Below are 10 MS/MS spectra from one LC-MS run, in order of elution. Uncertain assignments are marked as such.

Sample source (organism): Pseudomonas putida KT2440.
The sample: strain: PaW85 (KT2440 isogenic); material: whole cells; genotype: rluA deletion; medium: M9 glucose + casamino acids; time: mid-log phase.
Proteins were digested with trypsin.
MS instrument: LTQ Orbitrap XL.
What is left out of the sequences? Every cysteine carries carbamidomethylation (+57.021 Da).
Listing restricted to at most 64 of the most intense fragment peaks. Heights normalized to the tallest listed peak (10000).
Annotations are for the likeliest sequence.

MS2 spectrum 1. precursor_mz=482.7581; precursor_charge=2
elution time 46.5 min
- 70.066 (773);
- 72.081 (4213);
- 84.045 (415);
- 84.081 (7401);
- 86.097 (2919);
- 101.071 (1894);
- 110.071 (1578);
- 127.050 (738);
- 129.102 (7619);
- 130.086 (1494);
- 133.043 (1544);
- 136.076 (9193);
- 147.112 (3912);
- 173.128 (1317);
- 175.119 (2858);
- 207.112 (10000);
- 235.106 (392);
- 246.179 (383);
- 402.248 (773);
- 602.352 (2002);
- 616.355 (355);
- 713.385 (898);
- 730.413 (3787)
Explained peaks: y1 +K 147.11, y2 +V 246.18, y5 +EQV 602.35, y6 +Q 730.41, b2 +AY 235.11, y1-H2O 129.10, y1-NH3 130.09, y6-NH3 713.39, a2 207.11, immonium V 72.08, immonium E-H2O 84.05, immonium K-NH3 84.08, immonium Q 101.07, immonium Y 136.08
Top hit: AYQEQVVK (0.80)
Observed mass: 963.502 Da

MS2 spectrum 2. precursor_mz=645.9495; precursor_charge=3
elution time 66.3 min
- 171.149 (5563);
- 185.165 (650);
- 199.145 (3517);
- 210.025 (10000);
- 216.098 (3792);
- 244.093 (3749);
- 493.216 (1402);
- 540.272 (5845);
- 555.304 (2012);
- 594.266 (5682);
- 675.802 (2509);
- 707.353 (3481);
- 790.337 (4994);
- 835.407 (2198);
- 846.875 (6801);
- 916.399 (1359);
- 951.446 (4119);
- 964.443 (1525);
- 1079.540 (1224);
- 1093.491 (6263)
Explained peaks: none made
Top hit: unidentified
Observed mass: 1934.827 Da

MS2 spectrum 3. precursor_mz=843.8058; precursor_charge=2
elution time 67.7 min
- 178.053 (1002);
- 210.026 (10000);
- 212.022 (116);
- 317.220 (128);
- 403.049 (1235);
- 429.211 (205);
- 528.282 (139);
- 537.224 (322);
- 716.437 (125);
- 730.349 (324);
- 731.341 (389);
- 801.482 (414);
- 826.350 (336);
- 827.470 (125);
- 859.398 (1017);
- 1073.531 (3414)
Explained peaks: none made
Top hit: no peptide assigned
Observed mass: 1685.597 Da

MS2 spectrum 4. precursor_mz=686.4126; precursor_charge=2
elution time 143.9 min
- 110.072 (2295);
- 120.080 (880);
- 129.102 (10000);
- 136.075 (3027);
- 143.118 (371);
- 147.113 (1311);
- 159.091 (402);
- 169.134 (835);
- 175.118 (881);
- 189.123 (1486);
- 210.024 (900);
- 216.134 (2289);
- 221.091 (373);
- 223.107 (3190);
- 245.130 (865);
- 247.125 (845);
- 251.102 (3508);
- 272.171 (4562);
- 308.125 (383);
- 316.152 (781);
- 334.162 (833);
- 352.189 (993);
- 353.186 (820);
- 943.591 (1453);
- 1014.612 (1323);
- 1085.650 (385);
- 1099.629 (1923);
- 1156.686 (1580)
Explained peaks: y1 +K 147.11, y9 943.59, y10 +A 1014.61, y11 +A 1085.65, y12 +A 1156.69, b2 +SK 216.13, y1-H2O 129.10
Top hit: SKAAAGLLEISALK (0.90)
Mods: none
Formula: C61H110N16O19
Observed mass: 1370.811 Da

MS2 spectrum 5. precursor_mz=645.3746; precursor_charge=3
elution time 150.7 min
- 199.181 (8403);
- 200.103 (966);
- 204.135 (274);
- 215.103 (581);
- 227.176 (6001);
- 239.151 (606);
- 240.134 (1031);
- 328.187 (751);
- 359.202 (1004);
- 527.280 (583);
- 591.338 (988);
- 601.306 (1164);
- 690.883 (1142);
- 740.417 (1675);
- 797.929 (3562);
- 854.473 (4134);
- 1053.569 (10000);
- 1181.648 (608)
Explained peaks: y3 +PSR 359.20, y5 +NQ 601.31, y9 1053.57, y9++ 527.28, y10 +K 1181.65, y10++ 591.34, y12++ +AQ 690.88, y13++ +V 740.42, y14++ +D 797.93, y15++ +I 854.47, b2 +LL 227.18, a2 199.18, AQ internal 200.10, DV internal 215.10, IDV internal 328.19
Top hit: LLIDVAQKPELLNQPSR (0.95)
Mods: none
Formula: C86H148N24O26
Observed mass: 1933.102 Da

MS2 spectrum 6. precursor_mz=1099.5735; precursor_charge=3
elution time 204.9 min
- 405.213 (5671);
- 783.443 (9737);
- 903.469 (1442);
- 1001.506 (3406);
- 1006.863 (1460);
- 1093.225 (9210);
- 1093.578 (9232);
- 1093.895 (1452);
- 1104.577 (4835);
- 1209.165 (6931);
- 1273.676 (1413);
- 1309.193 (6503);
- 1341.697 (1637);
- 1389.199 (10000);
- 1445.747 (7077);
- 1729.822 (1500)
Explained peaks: none made
Top hit: no peptide assigned
Observed mass: 3295.699 Da

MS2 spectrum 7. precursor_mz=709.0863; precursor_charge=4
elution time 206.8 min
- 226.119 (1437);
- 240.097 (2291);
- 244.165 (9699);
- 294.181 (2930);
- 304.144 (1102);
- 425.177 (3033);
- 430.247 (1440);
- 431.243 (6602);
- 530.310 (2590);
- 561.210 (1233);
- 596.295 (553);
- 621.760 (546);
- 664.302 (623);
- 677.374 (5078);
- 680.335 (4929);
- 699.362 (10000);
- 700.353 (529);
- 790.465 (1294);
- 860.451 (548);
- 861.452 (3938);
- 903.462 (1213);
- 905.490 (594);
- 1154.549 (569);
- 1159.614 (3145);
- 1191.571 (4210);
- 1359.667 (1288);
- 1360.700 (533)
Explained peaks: none made
Top hit: not identified
Observed mass: 2832.316 Da

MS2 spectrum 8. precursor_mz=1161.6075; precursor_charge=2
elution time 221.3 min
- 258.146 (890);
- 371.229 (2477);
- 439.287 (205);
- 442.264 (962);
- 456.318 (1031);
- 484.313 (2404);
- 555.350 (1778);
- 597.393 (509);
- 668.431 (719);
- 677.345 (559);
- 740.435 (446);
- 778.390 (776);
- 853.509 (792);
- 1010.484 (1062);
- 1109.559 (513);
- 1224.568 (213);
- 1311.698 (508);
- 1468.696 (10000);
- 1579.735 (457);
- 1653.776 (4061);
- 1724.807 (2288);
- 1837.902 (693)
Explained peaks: y7 677.35, y8 +T 778.39, y10 +TM 1010.48, y11 +V 1109.56, y12 +D 1224.57, y14 +PF 1468.70, y16 +GQ 1653.78, y17 +A 1724.81, y18 +L 1837.90, b4 371.23, b5 +L 484.31, b6 +L 597.39, b7 +A 668.43, b9 +GQ 853.51, y15-NH3 1579.74, a5 456.32, LSG internal 258.15
Top hit: LLSGLLAGQPFDVTMTGDASLSK with an M+1 precursor (0.90)
Mods: none
Formula: C102H169N25O34S
Observed mass: 2321.200 Da (M+1 peak)

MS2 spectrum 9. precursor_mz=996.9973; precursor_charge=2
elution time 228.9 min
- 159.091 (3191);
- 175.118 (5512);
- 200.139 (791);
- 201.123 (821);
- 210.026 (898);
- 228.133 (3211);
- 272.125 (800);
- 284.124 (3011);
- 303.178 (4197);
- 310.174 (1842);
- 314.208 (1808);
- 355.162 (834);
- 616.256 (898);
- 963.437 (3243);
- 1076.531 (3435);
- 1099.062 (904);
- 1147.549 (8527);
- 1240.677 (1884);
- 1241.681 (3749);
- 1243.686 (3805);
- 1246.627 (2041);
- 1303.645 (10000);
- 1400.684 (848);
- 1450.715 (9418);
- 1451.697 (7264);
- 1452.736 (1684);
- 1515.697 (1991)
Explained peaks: y1 +R 175.12, y2 +Q 303.18, y8 963.44, y9 +L 1076.53, y10 +A 1147.55, y11 +V 1246.63, y12 +G 1303.65, y13 +F 1450.72, VT internal 201.12, GVA internal 228.13, AAE internal 272.13
Top hit: ATAAEVFGVALEDVTTDQR (0.90)
Mods: none
Formula: C85H137N23O32
Observed mass: 1991.980 Da

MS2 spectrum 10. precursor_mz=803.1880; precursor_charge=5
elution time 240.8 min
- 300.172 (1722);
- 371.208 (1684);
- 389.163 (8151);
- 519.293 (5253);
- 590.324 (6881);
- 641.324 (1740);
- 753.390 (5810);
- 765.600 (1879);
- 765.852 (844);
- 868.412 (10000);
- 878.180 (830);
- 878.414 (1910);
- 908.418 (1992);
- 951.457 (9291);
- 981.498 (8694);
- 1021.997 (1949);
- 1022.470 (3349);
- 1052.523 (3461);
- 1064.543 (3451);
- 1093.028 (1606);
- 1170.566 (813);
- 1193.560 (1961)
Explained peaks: none made
Top hit: none found
Observed mass: 4010.904 Da